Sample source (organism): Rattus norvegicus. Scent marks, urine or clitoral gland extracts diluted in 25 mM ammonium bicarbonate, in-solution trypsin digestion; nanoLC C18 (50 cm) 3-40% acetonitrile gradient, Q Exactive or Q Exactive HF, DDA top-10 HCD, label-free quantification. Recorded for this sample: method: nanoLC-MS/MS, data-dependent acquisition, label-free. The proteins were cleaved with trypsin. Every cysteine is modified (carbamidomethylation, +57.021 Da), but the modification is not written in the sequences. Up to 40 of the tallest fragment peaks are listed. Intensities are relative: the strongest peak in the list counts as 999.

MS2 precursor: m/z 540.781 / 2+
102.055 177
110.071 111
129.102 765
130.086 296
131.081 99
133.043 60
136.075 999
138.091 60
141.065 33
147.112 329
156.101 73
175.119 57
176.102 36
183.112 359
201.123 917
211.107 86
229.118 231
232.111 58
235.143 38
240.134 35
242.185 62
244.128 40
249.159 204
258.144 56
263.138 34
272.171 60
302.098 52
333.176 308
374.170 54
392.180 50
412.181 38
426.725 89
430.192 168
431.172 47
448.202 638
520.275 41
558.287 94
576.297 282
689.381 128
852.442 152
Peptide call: EVYIKN[Deamidated]GEK
Certainty: 0.99
Other contenders: none close
Modifications: deamidation on N6
Elemental formula: C48H77N11O17
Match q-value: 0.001
Measured neutral mass: 1079.547 Da
What each peak is:
imm Y	136.075
a2	201.123
y1-H2O	129.102
y4	448.202
y1	147.112
y3	333.176
y1-NH3	130.086
y5	576.297
b2	229.118
a1	102.055
y4-H2O	430.192
y7	852.442
y6	689.381
y5-H2O	558.287
y7++	426.725
b2-H2O	211.107
int(IK)	242.185
y2-H2O	258.144
b3-H2O	374.170
int(N[Deamidated]GE)	302.098
b3	392.180
y4-NH3	431.172
int(YIKN[Deamidated])	520.275
int(KN[Deamidated])	244.128
int(VY-CO)	235.143
int(VY)	263.138